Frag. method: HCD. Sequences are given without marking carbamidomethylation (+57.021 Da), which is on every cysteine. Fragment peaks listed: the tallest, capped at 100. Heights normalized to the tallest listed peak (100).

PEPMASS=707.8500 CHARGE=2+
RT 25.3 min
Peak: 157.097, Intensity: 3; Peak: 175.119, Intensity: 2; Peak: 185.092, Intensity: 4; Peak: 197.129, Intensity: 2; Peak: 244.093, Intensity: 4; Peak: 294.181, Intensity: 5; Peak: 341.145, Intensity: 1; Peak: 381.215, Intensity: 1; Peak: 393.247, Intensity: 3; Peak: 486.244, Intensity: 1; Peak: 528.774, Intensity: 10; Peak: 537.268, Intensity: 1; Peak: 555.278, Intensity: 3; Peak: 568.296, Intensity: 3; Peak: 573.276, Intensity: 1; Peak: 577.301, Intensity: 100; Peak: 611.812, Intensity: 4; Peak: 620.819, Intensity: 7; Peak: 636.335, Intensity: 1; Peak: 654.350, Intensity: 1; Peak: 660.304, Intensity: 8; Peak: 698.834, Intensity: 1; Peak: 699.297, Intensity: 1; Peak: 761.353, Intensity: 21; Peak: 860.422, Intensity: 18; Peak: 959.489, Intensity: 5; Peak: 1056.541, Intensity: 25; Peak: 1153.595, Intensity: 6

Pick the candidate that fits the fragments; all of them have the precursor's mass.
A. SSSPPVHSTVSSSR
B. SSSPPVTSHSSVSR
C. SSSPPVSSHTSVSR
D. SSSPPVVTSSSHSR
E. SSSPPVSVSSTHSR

SSSPPVVTSSSHSR, candidate D. b and y ions with a match: 10 for A, 9 for B, 9 for C, 14 for D and 9 for E.

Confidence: 0.99
Assigned peaks:
175.119: y1
486.244: y4
573.276: y5
660.304: y6
761.353: y7
860.422: y8
959.489: y9
1056.541: y10
528.774: y10(2+)
1153.595: y11
577.301: y11(2+)
620.819: y12(2+)
555.278: b6
654.350: b7
568.296: y11-18(2+)
611.812: y12-18(2+)
244.093: b3-18
341.145: b4-18
537.268: b6-18
636.335: b7-18
157.097: internal SP-28
185.092: internal SP
197.129: internal PV
294.181: internal PPV
381.215: internal SPPV
393.247: internal PPVV